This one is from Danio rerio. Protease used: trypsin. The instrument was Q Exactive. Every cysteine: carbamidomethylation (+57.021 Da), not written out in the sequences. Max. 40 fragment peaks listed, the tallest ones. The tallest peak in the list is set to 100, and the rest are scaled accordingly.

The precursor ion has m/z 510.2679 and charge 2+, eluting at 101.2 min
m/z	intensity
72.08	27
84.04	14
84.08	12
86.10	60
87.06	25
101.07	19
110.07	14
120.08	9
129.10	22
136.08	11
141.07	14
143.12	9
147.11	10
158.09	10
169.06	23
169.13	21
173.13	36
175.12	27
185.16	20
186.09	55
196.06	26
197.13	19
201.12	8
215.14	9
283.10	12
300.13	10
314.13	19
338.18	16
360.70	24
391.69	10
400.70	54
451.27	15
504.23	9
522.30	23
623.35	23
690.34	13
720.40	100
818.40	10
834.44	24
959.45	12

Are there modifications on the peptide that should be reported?
Modifications to report: none.

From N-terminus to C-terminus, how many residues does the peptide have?
Residue count: 9.

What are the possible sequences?
ANNPTALYR, very high

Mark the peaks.
immonium L/I (86.10), immonium N (87.06), immonium Y (136.08), a2 (158.09), b2-NH3 (169.06), y1 (175.12), b2 (186.09), b3-NH3 (283.10), b3 (300.13), y2 (338.18), y6++ (360.70), y3 (451.27), y4 (522.30), y5 (623.35), y6 (720.40), y7 (834.44)

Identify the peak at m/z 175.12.
m/z 175.12 is labelled y1, which refers to the last residue (R), charge 1+.

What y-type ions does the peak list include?
y1, y2, y3, y4, y5, y6 and y7.

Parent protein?
Cadherin-17 precursor (cdh17, A0AB13A8W0), residues 315 to 323.